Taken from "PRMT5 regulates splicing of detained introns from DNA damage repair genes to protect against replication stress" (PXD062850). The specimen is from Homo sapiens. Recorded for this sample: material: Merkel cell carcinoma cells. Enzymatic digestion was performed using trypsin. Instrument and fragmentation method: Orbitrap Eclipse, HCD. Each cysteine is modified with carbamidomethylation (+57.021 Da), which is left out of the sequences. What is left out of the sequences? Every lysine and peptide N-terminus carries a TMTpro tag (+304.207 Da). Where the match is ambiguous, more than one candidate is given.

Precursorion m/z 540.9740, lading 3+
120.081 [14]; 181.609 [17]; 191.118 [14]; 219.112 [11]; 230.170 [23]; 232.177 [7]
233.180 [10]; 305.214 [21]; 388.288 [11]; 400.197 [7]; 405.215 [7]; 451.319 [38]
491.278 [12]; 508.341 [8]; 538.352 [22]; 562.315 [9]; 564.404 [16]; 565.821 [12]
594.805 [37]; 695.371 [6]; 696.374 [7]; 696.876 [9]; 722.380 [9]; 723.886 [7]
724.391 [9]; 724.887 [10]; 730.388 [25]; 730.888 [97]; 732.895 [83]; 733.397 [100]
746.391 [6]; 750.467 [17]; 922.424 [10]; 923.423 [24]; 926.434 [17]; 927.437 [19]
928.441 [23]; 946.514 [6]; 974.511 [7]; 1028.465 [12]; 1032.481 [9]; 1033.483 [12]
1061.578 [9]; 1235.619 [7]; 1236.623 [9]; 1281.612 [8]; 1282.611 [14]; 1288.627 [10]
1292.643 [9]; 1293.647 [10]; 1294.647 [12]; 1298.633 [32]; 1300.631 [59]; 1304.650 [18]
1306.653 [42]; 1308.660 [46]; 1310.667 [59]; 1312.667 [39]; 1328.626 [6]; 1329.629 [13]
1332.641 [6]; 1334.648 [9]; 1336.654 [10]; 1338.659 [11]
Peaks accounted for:
451.319	y1
538.352	y2
946.514	y6
565.821	y8++
491.278	b2
562.315	b3
305.214	whole tag
Putative IDs:
1) GEALSALDSK plus a sodium ion in place of a proton (+21.982 Da), site not determined, weak, 40%